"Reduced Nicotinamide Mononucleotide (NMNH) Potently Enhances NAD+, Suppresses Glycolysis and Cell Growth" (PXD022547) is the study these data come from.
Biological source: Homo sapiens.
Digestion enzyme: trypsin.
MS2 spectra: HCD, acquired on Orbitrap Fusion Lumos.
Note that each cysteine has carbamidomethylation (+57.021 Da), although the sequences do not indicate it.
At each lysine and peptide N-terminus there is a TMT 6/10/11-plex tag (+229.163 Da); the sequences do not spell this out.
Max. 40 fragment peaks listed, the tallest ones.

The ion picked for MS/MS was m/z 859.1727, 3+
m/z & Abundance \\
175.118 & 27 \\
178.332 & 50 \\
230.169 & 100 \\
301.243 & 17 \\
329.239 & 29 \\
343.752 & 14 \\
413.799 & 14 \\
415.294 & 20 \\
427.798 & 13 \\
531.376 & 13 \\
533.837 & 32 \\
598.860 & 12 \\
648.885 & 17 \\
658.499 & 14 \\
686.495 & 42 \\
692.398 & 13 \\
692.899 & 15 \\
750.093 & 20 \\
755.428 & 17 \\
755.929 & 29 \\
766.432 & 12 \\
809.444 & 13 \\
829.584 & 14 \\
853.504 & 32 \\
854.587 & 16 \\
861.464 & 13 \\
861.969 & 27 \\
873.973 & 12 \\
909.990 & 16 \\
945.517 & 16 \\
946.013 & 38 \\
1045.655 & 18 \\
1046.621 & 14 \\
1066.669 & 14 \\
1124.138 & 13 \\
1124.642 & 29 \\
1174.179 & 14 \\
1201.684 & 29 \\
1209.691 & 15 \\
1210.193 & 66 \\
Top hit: VKPAPDETSFSEALLKR
Match confidence: 0.99
Other possibilities: nothing close
Elemental formula: C108[13C]12H198N25[15N]3O33; Calculated mass: 2574.4990 Da; Precursor error: -1.0 ppm; Cleavages seen: 10 of 16; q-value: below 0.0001; Order taken from the database: P3-A4, P5-D6, E7-T8, A13-K16
Peak annotations: 230.169 is tag ion, 686.495 is b2, 853.504 is parent-NH3^3, 533.837 is b6^2, 329.239 is b1, 1124.642 is y16^2 isotope, 755.929 is y11^2 isotope, 175.118 is y1, 415.294 is y5^2, 1045.655 is y7, 648.885 is b8^2, 755.428 is y11^2, 301.243 is a1, 945.517 is y15^2, 854.587 is b4, 692.899 is b9^2 isotope, 1066.669 is b6, 343.752 is b2^2, 829.584 is y5, 658.499 is a2, 809.444 is b11^2, 427.798 is b4^2, 861.464 is y13^2, 692.398 is b9^2, 1124.138 is y16^2, 873.973 is b12^2